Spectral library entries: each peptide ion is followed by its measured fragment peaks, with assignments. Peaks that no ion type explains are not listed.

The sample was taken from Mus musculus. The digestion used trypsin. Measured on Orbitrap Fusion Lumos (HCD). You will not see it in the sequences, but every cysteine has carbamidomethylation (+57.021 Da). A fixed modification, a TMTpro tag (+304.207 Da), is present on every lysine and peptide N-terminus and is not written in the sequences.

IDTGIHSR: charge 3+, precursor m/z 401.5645
Peak: 110.07, Intensity: 999 (immonium H)
Peak: 112.09, Intensity: 84 (immonium R-NH3)
Peak: 158.09, Intensity: 109 (y1-NH3+)
Peak: 175.12, Intensity: 729 (y1+)
Peak: 191.10, Intensity: 142 (y3-H2O++)
Peak: 200.11, Intensity: 591 (y3++)
Peak: 225.10, Intensity: 180 (HS internal)
Peak: 245.12, Intensity: 71 (y2-NH3+)
Peak: 256.65, Intensity: 74 (y4++)
Peak: 262.15, Intensity: 643 (y2+)
Peak: 305.21, Intensity: 571 (tag ion)
Peak: 308.17, Intensity: 74 (GIH internal)
Peak: 381.20, Intensity: 103 (y3-H2O+)
Peak: 382.18, Intensity: 194 (y3-NH3+)
Peak: 390.30, Intensity: 207 (a1+)
Peak: 399.21, Intensity: 985 (y3+)
Peak: 418.30, Intensity: 653 (b1+)
Peak: 512.29, Intensity: 188 (y4+)
Peak: 533.32, Intensity: 721 (b2+)
Peak: 569.31, Intensity: 387 (y5+)
Peak: 634.37, Intensity: 139 (b3+)
Peak: 670.36, Intensity: 218 (y6+)
Peak: 673.38, Intensity: 72 (b4-H2O+)
Peak: 691.39, Intensity: 349 (b4+)
Peak: 785.39, Intensity: 213 (y7+)
P(correct): 99%